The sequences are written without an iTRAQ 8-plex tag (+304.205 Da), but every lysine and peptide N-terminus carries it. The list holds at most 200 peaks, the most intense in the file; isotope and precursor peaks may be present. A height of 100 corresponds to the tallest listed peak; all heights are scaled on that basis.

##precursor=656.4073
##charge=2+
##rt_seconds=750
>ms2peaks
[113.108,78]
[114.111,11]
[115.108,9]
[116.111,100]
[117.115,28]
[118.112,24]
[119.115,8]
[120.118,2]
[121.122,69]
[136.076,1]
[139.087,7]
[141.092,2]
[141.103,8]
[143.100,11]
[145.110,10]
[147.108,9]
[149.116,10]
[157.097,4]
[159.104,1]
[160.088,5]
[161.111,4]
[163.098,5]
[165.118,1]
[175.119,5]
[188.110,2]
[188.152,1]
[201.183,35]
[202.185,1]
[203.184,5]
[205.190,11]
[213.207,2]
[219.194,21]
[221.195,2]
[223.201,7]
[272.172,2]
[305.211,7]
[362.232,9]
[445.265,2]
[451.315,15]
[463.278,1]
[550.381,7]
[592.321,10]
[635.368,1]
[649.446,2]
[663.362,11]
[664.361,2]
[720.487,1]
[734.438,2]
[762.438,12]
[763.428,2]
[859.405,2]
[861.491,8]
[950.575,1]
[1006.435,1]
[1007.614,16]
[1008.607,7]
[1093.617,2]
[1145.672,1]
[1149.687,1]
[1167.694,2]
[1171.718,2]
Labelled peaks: 113.108 is reporter ion; 114.111 is reporter ion; 115.108 is reporter ion; 116.111 is reporter ion; 117.115 is reporter ion; 118.112 is reporter ion; 119.115 is reporter ion; 120.118 is reporter ion; 121.122 is reporter ion; 305.211 is tag ion; 362.232 is b1; 445.265 is b2-H2O; 451.315 is y1; 463.278 is b2; 550.381 is y2; 592.321 is b3; 649.446 is y3; 663.362 is b4; 664.361 is b4 isotope; 720.487 is y4; 861.491 is b6; 950.575 is y6
Leading candidate: GTEAVVK - 99%
Formula: C44[13C]14H102N14[15N]2O17
Theoretical neutral mass: 1310.8019 Da
Bonds covered: 6 of 6
Order taken from the database: none

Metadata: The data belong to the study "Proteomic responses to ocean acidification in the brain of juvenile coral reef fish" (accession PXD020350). The sample under study is from Acanthochromis polyacanthus. The sample: material: whole brain; time: juvenile, 5 weeks old; extract: protein, tryptic peptides, SCX fractionated; mixed channels: control and elevated CO2 (short-term, long-term, inter-generational) for sensitive and tolerant parental phenotypes. The digest was prepared with trypsin. Data acquired on Q Exactive HF.